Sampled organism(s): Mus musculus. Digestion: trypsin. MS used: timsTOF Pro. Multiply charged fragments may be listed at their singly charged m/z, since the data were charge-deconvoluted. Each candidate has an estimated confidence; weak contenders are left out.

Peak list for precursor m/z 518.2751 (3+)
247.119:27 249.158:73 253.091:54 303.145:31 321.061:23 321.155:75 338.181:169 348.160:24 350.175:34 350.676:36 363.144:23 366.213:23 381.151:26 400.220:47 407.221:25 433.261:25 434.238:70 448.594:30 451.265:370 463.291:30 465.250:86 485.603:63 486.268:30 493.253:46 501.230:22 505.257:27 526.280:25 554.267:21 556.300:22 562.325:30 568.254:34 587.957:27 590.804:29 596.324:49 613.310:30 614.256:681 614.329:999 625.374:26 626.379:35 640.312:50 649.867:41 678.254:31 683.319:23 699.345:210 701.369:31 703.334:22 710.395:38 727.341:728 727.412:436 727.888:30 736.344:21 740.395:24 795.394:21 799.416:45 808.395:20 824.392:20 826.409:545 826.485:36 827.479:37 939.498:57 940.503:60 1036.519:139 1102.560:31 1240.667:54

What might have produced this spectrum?
1. DFVHDLVLYLYR, 0.99

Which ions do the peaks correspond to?
253.091 HD internal
321.155 y2-NH3
338.181 y2
434.238 y3-NH3
451.265 y3
596.324 y9²⁺
614.256 b5
614.329 y4
699.345 a6
727.341 b6
727.412 y5
808.395 b7-H2O
826.409 b7
826.485 y6
939.498 b8
940.503 b8 isotope
1102.560 b9

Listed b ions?
b5, b6, b7, b8 and b9.

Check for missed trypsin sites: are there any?
None present.

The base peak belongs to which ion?
m/z 614.329: y4, the last 4 residues (YLYR), charge 1+.

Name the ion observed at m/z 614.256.
The ion b5 gives the peak at m/z 614.256; it corresponds to the first 5 residues (DFVHD), charge 1+.